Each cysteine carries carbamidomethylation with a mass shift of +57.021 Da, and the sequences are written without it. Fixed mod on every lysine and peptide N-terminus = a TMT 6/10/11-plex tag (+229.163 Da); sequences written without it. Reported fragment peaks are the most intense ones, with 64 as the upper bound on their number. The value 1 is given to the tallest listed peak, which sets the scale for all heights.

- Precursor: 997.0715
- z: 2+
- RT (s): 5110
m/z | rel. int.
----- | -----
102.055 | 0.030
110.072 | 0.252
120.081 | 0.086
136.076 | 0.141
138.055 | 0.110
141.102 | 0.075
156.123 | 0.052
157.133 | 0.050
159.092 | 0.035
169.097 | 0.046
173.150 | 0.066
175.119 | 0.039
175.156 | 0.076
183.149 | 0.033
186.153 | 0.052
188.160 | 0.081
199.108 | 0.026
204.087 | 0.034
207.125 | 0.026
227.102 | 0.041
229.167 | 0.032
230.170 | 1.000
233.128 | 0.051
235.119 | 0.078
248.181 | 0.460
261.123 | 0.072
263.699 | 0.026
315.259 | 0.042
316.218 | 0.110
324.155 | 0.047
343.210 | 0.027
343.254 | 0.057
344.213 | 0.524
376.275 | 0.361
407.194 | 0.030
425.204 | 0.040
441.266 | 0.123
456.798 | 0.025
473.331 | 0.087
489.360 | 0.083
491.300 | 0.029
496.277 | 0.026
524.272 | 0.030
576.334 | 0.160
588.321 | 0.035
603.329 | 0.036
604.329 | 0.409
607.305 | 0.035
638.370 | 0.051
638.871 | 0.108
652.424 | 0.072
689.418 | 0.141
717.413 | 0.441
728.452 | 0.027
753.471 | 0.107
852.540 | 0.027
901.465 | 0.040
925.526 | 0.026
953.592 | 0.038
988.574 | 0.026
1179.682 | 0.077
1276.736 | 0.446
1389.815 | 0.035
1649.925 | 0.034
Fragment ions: 102.055 [imm(E)]; 136.076 [imm(Y)]; 199.108 [int PE-CO]; 227.102 [int PE]; 230.170 [tag ion]; 233.128 [int PY-CO]; 261.123 [int PY]; 316.218 [a1]; 324.155 [int PPE]; 344.213 [b1]; 376.275 [y1]; 425.204 [int PPET]; 441.266 [b2]; 489.360 [y2]; 524.272 [int PPETV]; 576.334 [a3]; 604.329 [b3]; 638.871 [y9 2+]; 652.424 [y3]; 689.418 [a4]; 717.413 [b4]; 753.471 [y4]; 852.540 [y5]; 953.592 [y6]; 1179.682 [y8]; 1276.736 [y9]; 1389.815 [y10]; 1649.925 [y12]
Match: NPYLPPETVTYLK, probability 99%
PTMs: only the fixed ones | Chemical formula: C89[13C]8H151N17[15N]2O25 | Share of listed intensity explained: 67% | Cleavages seen: 11 of 12 | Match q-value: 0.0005 | Protein match: Apolipoprotein D (APOD, Q32KY0) | Order taken from the database: P6-E7

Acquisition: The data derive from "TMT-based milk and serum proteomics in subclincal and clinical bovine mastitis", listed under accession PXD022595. Sample from Bos taurus. Recorded for this sample: material: serum. Protease used: trypsin. The data come from Q Exactive.